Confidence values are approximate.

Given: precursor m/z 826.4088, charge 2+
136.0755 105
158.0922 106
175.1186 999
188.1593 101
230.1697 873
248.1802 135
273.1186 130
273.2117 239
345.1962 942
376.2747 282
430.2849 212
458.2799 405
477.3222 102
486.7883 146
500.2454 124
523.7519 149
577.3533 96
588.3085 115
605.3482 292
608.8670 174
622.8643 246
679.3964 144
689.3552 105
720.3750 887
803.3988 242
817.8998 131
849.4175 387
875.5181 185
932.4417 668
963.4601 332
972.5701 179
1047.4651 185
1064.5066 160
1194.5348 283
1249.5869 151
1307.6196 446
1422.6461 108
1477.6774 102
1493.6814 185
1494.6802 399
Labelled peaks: 158.0922 -> y1-NH3; 175.1186 -> y1; 230.1697 -> whole tag; 273.1186 -> y2-NH3; 345.1962 -> b1; 430.2849 -> a2; 458.2799 -> b2; 500.2454 -> y4-NH3; 577.3533 -> a3; 588.3085 -> y5; 605.3482 -> b3; 689.3552 -> y6; 720.3750 -> b4; 803.3988 -> y7; 817.8998 -> p-NH3^2; 849.4175 -> b5; 932.4417 -> y8; 963.4601 -> b6; 1047.4651 -> y9; 1064.5066 -> b7; 1194.5348 -> y10; 1249.5869 -> b9; 1307.6196 -> y11
Proposed peptides:
* (+229.16)-DLFDENTANLDR 99%
Chemical formula: C67[13C]4H111N18[15N]O26; Calculated mass: 1650.8052 Da; Bonds covered: 9 of 11; Source protein: Serine protease inhibitor 77Ba (Spn77Ba, Q0E8C8); Location: 367-378; Protein's organism: Drosophila melanogaster; Observed mass: 1650.803 Da; Order not fixed by the main ion series: A8-N9, L10-D11

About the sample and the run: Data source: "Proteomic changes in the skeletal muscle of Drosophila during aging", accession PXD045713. The sample derives from Drosophila melanogaster. Recorded for this sample: run type: fraction series; strain: w1118; material: thorax (skeletal muscle), male; mixed conditions: age 1 week and 8 weeks; fraction: 2. Cleaved with trypsin. Mass spectrometer: Orbitrap Fusion. Fragmentation method: HCD.